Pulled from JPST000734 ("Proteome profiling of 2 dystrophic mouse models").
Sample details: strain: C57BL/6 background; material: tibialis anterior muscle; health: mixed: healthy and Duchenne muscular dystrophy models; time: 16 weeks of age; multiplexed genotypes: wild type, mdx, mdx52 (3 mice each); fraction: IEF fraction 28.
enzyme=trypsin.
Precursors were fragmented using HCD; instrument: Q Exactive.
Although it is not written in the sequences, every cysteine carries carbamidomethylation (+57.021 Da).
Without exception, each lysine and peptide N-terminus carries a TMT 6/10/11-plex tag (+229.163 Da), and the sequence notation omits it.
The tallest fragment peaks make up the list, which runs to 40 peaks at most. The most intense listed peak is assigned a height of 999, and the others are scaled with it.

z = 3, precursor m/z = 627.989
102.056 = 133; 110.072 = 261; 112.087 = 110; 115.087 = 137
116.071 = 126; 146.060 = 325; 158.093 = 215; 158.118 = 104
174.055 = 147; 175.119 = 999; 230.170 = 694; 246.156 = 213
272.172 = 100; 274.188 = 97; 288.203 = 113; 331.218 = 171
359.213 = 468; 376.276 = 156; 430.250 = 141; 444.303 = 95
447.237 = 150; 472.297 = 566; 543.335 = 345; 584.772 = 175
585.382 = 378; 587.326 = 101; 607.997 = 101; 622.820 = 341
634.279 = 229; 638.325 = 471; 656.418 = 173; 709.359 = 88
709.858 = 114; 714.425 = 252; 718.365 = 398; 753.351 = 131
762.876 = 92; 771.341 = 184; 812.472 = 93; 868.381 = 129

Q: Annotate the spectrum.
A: 175.119 = y1 +R; 274.188 = y2 +V; 638.325 = y5 +SSW(+3.99); 753.351 = y6 +D; 868.381 = y7 +D; 584.772 = y10^2 +GSR; 359.213 = b1 +E; 472.297 = b2 +L; 585.382 = b3 +I; 714.425 = b4 +E; 622.820 = b9^2; 709.858 = b11^2 +SS; 158.093 = y1-NH3; 447.237 = y3-NH3; 331.218 = a1; 444.303 = a2; 102.056 = imm(E); 112.087 = imm(R-NH3); 230.170 = tag ion

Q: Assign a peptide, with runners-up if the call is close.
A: ELIEGSRDDSSW(+3.99)VR - 90%

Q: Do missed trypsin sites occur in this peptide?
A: Yes: after R7 (1 in all).

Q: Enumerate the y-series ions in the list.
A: y1, y2, y5, y6, y7 and y10.

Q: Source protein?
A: Dystonin (Dst, Q91ZU6), residues 6702 to 6715.